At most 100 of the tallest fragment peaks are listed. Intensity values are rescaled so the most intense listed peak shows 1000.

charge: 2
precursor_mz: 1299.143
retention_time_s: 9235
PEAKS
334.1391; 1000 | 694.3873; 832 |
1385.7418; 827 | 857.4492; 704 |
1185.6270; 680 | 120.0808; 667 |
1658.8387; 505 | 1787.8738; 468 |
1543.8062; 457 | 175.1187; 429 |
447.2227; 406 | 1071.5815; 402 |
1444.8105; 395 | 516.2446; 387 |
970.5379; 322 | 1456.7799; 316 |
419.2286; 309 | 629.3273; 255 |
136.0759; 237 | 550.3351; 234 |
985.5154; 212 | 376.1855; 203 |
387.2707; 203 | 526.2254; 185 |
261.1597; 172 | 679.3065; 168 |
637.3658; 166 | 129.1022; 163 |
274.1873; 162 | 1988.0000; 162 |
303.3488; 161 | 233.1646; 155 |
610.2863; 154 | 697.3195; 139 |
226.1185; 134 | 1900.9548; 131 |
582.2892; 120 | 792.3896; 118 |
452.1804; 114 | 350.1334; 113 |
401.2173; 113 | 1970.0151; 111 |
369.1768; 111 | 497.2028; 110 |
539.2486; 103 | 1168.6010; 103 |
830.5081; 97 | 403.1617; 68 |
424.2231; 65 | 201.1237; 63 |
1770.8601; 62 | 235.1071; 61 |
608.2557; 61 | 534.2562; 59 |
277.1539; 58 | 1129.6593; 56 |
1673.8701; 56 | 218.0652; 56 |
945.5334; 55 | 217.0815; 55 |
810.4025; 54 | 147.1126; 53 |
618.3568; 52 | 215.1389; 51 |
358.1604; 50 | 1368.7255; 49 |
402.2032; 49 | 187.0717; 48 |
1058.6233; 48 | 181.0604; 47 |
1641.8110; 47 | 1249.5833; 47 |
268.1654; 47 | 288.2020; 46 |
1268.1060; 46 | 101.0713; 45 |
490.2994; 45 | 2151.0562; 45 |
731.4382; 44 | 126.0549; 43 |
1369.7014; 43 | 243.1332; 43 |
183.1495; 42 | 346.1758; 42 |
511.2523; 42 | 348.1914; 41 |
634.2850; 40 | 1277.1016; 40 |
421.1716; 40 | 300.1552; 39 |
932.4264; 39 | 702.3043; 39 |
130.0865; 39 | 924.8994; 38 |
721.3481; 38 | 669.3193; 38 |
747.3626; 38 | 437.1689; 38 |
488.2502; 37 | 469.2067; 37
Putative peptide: none found
Measured neutral mass: 2596.271 Da

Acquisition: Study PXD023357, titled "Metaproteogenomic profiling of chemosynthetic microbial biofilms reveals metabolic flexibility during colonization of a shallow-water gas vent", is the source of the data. Experimental condition: organism: microbial mat metagenome (Epsilon- and Gammaproteobacteria); material: filamentous microbial biofilm; setting: shallow-water marine gas vent, about 3 m depth; extract: total protein, Laemmli buffer and urea, in-gel trypsin digest; method: label-free nanoLC-MS/MS, C18, Q Exactive HF, data-dependent acquisition. The peptides come from proteins digested with trypsin.